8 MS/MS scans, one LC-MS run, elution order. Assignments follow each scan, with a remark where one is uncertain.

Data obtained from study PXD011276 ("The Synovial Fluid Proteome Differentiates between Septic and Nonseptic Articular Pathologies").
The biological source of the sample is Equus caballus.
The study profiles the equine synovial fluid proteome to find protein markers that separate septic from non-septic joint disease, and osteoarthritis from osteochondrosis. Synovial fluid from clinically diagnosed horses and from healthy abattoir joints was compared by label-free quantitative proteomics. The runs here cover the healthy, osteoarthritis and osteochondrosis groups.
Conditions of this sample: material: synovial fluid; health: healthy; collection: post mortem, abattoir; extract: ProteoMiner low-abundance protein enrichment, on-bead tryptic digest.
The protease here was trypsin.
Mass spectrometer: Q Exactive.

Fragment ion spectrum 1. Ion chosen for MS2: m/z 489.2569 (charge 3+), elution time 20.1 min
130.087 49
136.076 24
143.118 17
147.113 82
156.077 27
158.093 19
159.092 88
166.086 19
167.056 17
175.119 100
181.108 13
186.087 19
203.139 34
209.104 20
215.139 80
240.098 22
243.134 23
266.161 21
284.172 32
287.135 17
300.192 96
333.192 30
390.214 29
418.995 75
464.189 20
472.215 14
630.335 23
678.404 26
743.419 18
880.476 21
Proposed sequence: IEQSQHLFQAHK (very high, 98%)
Assigned peaks: 147.113: y1, 215.139: a2, 130.087: y1-NH3, 284.172: y2, 243.134: b2, 630.335: y5, 266.161: y2-H2O, 880.476: y7, 743.419: y6

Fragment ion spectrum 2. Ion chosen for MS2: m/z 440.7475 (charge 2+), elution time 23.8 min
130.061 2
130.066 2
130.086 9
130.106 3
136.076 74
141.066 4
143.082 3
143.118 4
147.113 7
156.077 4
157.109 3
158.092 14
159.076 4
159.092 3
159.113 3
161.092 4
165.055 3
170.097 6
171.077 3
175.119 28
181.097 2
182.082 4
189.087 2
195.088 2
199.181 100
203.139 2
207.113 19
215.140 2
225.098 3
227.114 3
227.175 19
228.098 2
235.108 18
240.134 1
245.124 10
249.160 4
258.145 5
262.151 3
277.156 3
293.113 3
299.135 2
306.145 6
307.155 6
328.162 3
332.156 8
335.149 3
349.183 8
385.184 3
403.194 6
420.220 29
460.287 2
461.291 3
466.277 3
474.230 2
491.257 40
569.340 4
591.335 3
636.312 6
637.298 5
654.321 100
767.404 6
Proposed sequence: LLSTGFSR (low, 50%); or anything else (low, 50%)
Assigned peaks: 199.181: a2, 654.321: y6, 175.119: y1, 227.175: b2, 207.113: internal FS-CO, 235.108: internal FS, 158.092: y1-NH3, 245.124: y2-NH3, 767.404: y7, 636.312: y6-H2O, 306.145: internal TGF, 637.298: y6-NH3, 141.066: internal TG-H2O, 161.092: internal ST-CO, 159.076: internal TG, 262.151: y2, 157.109: y1-H2O, 171.077: internal ST-H2O, 189.087: internal ST

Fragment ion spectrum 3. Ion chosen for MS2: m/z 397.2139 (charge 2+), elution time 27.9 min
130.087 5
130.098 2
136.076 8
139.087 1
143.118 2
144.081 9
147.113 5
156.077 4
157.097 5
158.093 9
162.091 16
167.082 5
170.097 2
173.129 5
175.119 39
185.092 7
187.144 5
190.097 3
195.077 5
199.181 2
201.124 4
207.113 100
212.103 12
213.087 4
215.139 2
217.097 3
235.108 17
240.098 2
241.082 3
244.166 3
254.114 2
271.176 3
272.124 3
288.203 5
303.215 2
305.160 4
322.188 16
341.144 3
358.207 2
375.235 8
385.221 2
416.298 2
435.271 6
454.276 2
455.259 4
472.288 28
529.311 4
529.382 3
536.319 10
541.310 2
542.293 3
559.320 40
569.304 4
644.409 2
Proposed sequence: FSSSPLR (low, 50%); or anything else (low, 50%)
Assigned peaks: 207.113: a2, 559.320: y5, 175.119: y1, 472.288: y4, 235.108: b2, 158.093: y1-NH3, 185.092: internal SP, 157.097: internal SP-CO, 167.082: internal SP-H2O, 288.203: y2, 455.259: y4-NH3, 272.124: internal SSP, 542.293: y5-NH3, 217.097: b2-H2O, 271.176: y2-NH3, 541.310: y5-H2O, 254.114: internal SSP-H2O, 454.276: y4-H2O

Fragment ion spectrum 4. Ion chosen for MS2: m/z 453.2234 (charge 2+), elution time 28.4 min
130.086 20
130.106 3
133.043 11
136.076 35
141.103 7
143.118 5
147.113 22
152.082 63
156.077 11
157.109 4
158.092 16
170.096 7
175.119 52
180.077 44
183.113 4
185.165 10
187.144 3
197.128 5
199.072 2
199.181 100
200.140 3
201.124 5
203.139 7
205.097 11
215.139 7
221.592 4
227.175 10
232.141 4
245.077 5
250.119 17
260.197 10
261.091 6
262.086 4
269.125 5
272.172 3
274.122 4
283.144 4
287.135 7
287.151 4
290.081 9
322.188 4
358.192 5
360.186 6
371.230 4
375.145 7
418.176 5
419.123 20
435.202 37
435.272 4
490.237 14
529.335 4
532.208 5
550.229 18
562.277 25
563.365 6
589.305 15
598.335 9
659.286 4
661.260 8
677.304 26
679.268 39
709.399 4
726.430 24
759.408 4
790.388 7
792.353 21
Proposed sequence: ILEDMER (high, 90%)
Assigned peaks: 199.181: a2, 175.119: y1, 679.268: y5, 435.202: y3, 792.353: y6, 550.229: y4, 158.092: y1-NH3, 227.175: b2, 661.260: y5-H2O, 287.135: y2-NH3, 418.176: y3-NH3, 157.109: y1-H2O

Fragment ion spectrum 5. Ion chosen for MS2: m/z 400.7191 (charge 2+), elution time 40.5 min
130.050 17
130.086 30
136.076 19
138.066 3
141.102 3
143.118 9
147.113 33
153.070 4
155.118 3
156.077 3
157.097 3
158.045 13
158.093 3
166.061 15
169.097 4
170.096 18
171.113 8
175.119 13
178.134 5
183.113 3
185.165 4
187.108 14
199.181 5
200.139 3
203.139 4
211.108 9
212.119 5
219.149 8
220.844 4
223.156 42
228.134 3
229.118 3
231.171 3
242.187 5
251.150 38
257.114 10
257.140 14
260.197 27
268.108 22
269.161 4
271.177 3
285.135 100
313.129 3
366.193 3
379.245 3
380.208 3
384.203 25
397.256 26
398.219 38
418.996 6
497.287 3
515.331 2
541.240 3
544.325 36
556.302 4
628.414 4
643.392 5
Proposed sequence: none found

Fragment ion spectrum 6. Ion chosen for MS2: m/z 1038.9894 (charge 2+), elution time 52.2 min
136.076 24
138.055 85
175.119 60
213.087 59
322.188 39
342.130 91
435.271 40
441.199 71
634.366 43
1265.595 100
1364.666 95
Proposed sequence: AGGSPDEVVC[Carbamidomethyl]EENVAQIFR (high, 90%)
Assigned peaks: 1265.595: y10, 1364.666: y11, 342.130: internal PDE, 441.199: internal PDEV, 175.119: y1, 213.087: internal PD, 634.366: y5, 435.271: y3, 322.188: y2

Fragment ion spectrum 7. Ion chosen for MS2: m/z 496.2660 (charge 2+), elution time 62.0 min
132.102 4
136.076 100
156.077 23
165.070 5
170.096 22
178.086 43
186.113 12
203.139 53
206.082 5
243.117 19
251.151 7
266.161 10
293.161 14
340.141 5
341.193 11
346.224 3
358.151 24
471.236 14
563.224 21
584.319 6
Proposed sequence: unidentified

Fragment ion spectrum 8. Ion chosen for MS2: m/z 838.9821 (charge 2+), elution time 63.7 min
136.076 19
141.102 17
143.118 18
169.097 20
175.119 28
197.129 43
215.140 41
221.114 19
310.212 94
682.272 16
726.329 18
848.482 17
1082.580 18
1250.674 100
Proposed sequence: LTIVPASFSSLSSLVR (high, 90%)
Assigned peaks: 1250.674: y12, 310.212: b3-H2O, 197.129: b2-H2O, 215.140: b2, 175.119: y1, 169.097: internal PA, 1082.580: y10, 141.102: internal PA-CO, 848.482: y8